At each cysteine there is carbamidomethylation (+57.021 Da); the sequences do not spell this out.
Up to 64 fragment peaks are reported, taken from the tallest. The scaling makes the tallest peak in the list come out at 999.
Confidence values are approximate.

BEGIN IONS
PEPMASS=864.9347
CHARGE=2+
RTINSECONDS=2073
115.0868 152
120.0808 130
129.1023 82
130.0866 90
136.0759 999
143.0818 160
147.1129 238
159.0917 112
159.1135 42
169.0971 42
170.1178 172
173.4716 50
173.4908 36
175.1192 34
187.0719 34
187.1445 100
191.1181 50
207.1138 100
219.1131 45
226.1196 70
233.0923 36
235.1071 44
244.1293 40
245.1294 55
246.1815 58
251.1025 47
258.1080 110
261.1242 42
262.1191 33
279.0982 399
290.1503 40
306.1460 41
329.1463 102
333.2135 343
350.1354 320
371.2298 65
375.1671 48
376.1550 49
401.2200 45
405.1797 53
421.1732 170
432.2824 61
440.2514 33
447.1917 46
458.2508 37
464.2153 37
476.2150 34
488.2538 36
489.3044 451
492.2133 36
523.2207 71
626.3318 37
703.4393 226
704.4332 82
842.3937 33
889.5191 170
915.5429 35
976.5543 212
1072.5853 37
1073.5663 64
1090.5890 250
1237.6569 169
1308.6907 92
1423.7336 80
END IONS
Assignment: AAYDAFNSWK(+86.04)GVSVK - 90%
Cleavages seen: 13 of 14 | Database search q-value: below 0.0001 | Protein: Succinate-semialdehyde dehydrogenase, mitochondrial (Aldh5a1, Q8BWF0)
Ion assignments:
147.1129: y1 +K
246.1815: y2 +V
333.2135: y3 +S
432.2824: y4 +V
489.3044: y5 +G
703.4393: y6 +K(+86.04)
889.5191: y7 +W
976.5543: y8 +S
1090.5890: y9 +N
1237.6569: y10 +F
1308.6907: y11 +A
1423.7336: y12 +D
143.0818: b2 +AA
306.1460: b3 +Y
421.1732: b4 +D
492.2133: b5 +A
129.1023: y1-H2O
130.0866: y1-NH3
1072.5853: y9-H2O
1073.5663: y9-NH3
115.0868: a2
464.2153: a5
187.0719: internal-DA
191.1181: internal-AF-CO
207.1138: internal-AY-CO
219.1131: internal-AF
226.1196: internal-GVS-H2O
235.1071: internal-AY
244.1293: internal-GVS
251.1025: internal-YD-CO
262.1191: internal-FN
279.0982: internal-YD
350.1354: internal-AYD
371.2298: internal-K(+86.04)GV
401.2200: internal-WK(+86.04)
488.2538: internal-SWK(+86.04)
120.0808: imm(F)
136.0759: imm(Y)
159.0917: imm(W)

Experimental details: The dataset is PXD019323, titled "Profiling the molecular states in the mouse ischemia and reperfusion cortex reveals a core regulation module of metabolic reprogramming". Taxon: Mus musculus. The protein sample was treated with trypsin for digestion. Instrument: Q Exactive Plus, HCD.